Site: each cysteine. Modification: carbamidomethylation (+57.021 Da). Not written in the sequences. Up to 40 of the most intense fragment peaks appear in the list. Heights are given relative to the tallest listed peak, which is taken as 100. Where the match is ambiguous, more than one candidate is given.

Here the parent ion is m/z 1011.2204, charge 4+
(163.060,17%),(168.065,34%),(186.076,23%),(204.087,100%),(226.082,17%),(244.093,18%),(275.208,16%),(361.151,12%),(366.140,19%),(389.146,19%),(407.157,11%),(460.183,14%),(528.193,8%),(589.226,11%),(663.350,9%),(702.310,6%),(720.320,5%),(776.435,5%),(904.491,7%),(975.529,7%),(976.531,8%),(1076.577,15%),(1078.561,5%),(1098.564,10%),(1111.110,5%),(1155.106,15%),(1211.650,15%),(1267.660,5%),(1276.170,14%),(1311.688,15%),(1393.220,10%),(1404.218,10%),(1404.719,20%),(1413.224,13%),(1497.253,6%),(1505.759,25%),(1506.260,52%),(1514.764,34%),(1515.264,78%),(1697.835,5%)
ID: ENYAELLEDAFLKN[Glycan:HexNAc2Hex5]VTAQICIDKK
Certainty: 90%
PTMs: an N-glycan of composition HexNAc2Hex5 on N14 | Formula: C171H277N33O76S | Theoretical neutral mass: 4040.8546 Da | Mass error: -0.5 ppm | Residues whose order the peaks leave open: E1-N2, A4-L6, L7-V15, C20-D22
Peak assignments: 168.065: oxonium HexNAc-2H2O | 186.076: oxonium HexNAc-H2O | 204.087: oxonium HexNAc | 226.082: b2-H2O | 244.093: b2 | 275.208: y2 | 366.140: oxonium HexHexNAc | 389.146: b3-H2O | 407.157: b3 | 460.183: b4-H2O | 528.193: oxonium Hex2HexNAc | 589.226: b5-H2O | 663.350: y5 | 702.310: b6-H2O | 720.320: b6 | 776.435: y6 | 904.491: y7 | 975.529: y8 | 976.531: y8 isotope | 1076.577: y9 | 1413.224: Y0++ | 1514.764: Y1++ | 1515.264: Y1++ isotope

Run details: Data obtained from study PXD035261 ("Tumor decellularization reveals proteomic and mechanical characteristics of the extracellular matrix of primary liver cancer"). Organism(s): Homo sapiens. Digestion enzyme: trypsin. Run on Orbitrap Fusion Lumos, fragmented with HCD.